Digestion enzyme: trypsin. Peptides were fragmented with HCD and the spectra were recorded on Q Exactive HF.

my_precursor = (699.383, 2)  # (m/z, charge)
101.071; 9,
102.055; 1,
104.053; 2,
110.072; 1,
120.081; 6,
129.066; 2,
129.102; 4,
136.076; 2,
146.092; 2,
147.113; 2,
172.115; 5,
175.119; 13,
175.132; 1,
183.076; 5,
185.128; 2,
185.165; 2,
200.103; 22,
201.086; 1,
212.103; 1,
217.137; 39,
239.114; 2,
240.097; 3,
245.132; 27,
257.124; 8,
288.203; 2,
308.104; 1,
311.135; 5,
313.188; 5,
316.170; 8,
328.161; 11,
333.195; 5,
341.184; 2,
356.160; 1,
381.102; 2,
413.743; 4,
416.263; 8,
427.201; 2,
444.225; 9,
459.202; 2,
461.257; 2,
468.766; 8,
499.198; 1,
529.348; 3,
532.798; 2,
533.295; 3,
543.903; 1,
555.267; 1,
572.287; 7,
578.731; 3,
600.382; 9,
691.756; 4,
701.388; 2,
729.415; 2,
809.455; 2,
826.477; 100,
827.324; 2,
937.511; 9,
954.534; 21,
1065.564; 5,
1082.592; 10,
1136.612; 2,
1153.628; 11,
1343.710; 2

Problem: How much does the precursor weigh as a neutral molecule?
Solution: A neutral mass of 1396.751 Da follows from (m/z − 1.00728) × 2.

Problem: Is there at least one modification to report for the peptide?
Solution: Negative.

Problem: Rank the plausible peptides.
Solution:
#1 MLAQQPEAIQLR (99%)

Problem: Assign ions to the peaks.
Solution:
mz,ion
175.119,y1
288.203,y2
416.263,y3
529.348,y4
600.382,y5
729.415,y6
826.477,y7
413.743,y7^2+
954.534,y8
1082.592,y9
1153.628,y10
245.132,b2
316.170,b3
444.225,b4
572.287,b5
809.455,y7-17
937.511,y8-17
468.766,y8-18^2+
1065.564,y9-17
532.798,y9-18^2+
533.295,y9-17^2+
1136.612,y10-17
427.201,b4-17
555.267,b5-17
217.137,a2
183.076,internal-EA-18
185.128,internal-LA
200.103,internal-AQ
201.086,internal-EA
257.124,internal-QQ
313.188,internal-LAQ
328.161,internal-AQQ
101.071,imm Q
102.055,imm E
104.053,imm M

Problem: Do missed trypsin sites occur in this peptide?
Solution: Zero missed sites.